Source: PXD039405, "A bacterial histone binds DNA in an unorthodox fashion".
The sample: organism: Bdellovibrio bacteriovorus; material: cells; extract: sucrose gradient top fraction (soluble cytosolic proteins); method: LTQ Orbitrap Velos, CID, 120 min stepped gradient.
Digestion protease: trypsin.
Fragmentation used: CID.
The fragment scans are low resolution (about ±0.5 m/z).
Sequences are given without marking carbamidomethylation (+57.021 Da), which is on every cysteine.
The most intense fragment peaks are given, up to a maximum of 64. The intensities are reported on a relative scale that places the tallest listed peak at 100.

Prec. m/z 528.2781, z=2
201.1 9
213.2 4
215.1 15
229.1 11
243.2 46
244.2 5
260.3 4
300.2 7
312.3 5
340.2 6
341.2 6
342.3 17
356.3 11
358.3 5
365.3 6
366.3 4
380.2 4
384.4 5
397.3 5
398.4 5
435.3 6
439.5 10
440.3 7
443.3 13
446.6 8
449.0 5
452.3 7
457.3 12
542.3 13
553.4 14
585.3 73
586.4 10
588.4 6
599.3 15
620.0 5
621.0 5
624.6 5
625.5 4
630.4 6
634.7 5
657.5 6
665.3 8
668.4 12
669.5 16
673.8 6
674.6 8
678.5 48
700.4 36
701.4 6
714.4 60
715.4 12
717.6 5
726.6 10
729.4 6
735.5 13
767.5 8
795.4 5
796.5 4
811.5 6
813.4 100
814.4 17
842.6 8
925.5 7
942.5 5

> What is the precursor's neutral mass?
Result 1054.542 Da; calc: (m/z − 1.00728) × 2.

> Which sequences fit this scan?
IEVEAGPANR
Assignment confidence: very strong

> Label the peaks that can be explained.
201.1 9 ?
213.2 4 ?
215.1 15 a2
229.1 11 ?
243.2 46 b2
244.2 5 ?
260.3 4 ?
300.2 7 ?
312.3 5 ?
340.2 6 ?
341.2 6 ?
342.3 17 b3
356.3 11 ?
358.3 5 ?
365.3 6 ?
366.3 4 ?
380.2 4 ?
384.4 5 ?
397.3 5 ?
398.4 5 ?
435.3 6 ?
439.5 10 ?
440.3 7 ?
443.3 13 a4
446.6 8 ?
449.0 5 ?
452.3 7 ?
457.3 12 y4
542.3 13 b5
553.4 14 ?
585.3 73 y6
586.4 10 y6 iso1
588.4 6 ?
599.3 15 b6
620.0 5 ?
621.0 5 ?
624.6 5 ?
625.5 4 ?
630.4 6 ?
634.7 5 ?
657.5 6 ?
665.3 8 ?
668.4 12 a7
669.5 16 ?
673.8 6 ?
674.6 8 ?
678.5 48 b7-H2O
700.4 36 ?
701.4 6 ?
714.4 60 y7
715.4 12 y7 iso1
717.6 5 ?
726.6 10 ?
729.4 6 ?
735.5 13 ?
767.5 8 b8
795.4 5 y8-H2O
796.5 4 ?
811.5 6 ?
813.4 100 y8
814.4 17 y8 iso1
842.6 8 ?
925.5 7 y9-NH3
942.5 5 y9

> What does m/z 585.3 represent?
The peak at m/z 585.3 comes from y6, that is, the last 6 residues (AGPANR), charge 1+.

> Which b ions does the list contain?
b2, b3, b5, b6 and b8.